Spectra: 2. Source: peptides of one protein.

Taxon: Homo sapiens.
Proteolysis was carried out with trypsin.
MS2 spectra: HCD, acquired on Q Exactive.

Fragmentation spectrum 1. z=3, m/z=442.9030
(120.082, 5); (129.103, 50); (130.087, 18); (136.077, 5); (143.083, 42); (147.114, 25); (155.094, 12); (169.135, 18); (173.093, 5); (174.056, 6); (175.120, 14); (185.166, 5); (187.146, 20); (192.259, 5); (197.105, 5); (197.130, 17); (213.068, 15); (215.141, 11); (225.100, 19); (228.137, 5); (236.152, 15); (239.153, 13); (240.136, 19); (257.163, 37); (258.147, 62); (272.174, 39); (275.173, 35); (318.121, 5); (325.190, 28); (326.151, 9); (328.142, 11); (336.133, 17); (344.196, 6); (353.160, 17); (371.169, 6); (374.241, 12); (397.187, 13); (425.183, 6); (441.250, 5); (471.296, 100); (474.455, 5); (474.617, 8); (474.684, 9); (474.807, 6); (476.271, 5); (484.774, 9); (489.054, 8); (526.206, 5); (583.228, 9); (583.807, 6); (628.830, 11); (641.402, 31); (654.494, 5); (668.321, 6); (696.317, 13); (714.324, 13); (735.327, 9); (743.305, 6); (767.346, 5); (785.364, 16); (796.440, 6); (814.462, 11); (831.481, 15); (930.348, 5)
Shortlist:
1) AAESHW[Trp->Kynurenin]GLPVQK (highly likely, 90%)
Explained peaks: 147.114 -> y1 | 275.173 -> y2 | 374.241 -> y3 | 471.296 -> y4 | 236.152 -> y4++ | 641.402 -> y6 | 831.481 -> y7 | 484.774 -> y8++ | 143.083 -> b2 | 743.305 -> b7 | 129.103 -> y1-H2O | 130.087 -> y1-NH3 | 257.163 -> y2-H2O | 258.147 -> y2-NH3 | 814.462 -> y7-NH3 | 583.807 -> y10-H2O++ | 325.190 -> internal PVQ | 425.183 -> internal AESH

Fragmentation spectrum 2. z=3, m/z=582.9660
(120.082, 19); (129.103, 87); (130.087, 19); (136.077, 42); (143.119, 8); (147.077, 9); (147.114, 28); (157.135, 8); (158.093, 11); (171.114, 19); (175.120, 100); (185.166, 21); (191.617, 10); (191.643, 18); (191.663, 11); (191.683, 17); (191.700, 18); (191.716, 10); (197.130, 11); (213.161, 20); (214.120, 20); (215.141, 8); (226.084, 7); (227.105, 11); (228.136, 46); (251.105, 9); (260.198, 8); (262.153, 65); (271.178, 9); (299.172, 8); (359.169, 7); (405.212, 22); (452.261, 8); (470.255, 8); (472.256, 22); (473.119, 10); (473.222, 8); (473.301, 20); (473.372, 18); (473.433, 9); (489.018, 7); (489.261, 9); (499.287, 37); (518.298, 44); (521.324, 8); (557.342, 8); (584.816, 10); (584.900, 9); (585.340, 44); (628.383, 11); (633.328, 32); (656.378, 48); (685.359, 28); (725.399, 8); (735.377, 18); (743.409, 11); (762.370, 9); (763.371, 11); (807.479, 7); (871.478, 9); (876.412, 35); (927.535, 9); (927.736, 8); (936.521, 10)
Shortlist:
1) SRDLLASQNEDLTER (almost certain, 99%)
Explained peaks: 175.120 -> y1 | 405.212 -> y3 | 518.298 -> y4 | 633.328 -> y5 | 762.370 -> y6 | 876.412 -> y7 | 359.169 -> b3 | 472.256 -> b4 | 585.340 -> b5 | 656.378 -> b6 | 743.409 -> b7 | 871.478 -> b8 | 158.093 -> y1-NH3 | 725.399 -> b7-H2O | 557.342 -> a5 | 628.383 -> a6

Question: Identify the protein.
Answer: Protein SLX4IP (SLX4IP, Q5VYV7).

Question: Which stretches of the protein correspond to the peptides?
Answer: SRDLLASQNEDLTER (124-138), AAESHWGLPVQK (228-239).

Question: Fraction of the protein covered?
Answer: Covered residues: 27/408 (7%).